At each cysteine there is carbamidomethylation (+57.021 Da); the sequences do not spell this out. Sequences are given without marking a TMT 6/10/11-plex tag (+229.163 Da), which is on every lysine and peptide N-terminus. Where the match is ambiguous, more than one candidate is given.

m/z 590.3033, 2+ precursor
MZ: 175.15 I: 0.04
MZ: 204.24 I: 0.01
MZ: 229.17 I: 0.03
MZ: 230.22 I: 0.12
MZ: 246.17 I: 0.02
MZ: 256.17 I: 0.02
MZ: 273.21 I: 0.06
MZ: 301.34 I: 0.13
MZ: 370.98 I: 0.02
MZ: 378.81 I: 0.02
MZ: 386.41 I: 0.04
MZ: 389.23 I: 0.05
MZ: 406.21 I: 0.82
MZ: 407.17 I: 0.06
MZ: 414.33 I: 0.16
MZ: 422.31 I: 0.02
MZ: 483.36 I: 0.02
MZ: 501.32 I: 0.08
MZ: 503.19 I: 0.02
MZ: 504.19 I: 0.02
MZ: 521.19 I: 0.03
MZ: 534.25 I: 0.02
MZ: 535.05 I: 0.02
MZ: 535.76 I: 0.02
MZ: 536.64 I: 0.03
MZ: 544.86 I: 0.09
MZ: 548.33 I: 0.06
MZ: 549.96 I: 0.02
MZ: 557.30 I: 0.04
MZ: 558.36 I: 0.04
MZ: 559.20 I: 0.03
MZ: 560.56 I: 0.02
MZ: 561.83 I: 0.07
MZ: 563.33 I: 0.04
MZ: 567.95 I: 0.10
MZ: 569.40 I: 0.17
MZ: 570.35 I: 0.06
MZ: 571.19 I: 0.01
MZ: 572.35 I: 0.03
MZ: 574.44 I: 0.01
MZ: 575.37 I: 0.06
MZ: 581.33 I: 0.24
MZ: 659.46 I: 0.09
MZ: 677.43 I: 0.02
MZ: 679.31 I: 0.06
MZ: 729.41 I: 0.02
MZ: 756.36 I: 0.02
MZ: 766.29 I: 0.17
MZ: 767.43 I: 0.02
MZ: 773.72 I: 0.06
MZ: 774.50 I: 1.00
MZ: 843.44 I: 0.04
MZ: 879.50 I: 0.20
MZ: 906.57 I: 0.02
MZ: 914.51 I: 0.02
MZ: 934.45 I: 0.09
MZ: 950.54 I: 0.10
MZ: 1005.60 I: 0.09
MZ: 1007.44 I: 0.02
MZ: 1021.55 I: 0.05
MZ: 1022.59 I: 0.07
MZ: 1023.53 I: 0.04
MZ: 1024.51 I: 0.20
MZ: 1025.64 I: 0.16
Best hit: ALSSADCAR
Reliability: secure, 99%
Modifications: only the fixed ones
Elemental formula: C44[13C]4H83N14[15N]O17S
Calculated monoisotopic mass: 1178.5917 Da
Matched intensity: 64%
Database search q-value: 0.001
Source protein: E3 ubiquitin-protein ligase (PAPYR_3188, A0ABQ8UN07)
Precursor neutral mass: 1178.592 Da
Order taken from the database: S4-A5
Peak identities:
- b(6), 774.50
- y(3), 406.21
- p-H2O^2, 581.33
- y(8), 879.50
- y(7), 766.29
- b(2), 414.33
- b(1), 301.34
- b(5), 659.46
- b(7), 934.45
- b(8), 1005.60
- b(3), 501.32
- y(6), 679.31
- a(1), 273.21
- y(3) iso1, 407.17
- y(3)-NH3, 389.23
- y(1), 175.15
- a(2), 386.41
- y(4), 521.19
- y(2)-NH3, 229.17
- y(4)-H2O, 503.19
- y(2), 246.17
- b(3)-H2O, 483.36
- y(7) iso1, 767.43

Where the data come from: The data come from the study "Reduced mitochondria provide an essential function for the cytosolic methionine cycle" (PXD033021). Origin (species): Paratrimastix pyriformis. The sample: material: cells; tmt channels: differential centrifugation subcellular fractions (LOPIT). Digestion protease: trypsin. For these measurements the instrument was Orbitrap Fusion and fragmentation was done by CID. The fragment scans are low resolution (about ±0.5 m/z).